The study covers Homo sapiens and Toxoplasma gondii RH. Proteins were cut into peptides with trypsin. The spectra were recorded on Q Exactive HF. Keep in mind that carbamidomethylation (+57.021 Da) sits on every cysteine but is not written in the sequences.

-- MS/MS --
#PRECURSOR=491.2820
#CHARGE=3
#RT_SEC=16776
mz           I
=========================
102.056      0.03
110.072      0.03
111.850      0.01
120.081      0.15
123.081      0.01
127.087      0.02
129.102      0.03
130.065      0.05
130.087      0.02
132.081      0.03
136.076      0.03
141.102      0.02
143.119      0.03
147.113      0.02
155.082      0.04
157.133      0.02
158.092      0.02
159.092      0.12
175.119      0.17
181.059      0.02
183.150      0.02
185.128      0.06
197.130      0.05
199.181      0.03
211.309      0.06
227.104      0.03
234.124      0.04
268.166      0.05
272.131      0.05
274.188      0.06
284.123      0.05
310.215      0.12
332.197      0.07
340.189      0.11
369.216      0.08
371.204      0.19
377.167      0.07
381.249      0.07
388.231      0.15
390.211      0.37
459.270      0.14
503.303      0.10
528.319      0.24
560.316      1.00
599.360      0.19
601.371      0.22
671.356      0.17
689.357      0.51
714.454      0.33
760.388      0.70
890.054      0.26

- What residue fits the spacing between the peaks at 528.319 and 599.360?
  Gap 71.041: alanine (A), residue mass 71.037.

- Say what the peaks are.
  175.119 is y1; 390.211 is y3; 560.316 is y5; 689.357 is y6; 760.388 is y7; 268.166 is b3; 381.249 is b4; 528.319 is b5; 599.360 is b6; 158.092 is y1-NH3; 272.131 is y2-NH3; 671.356 is y6-H2O; 141.102 is a2; 157.133 is internal AL-CO; 185.128 is internal AL; 197.130 is internal PV; 310.215 is internal PVL; 332.197 is internal LFA; 102.056 is imm. E; 120.081 is imm. F

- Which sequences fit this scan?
  #1 APVLFALAEGLTNR (prob. 99%)

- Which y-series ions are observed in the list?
  y1, y3, y5, y6 and y7.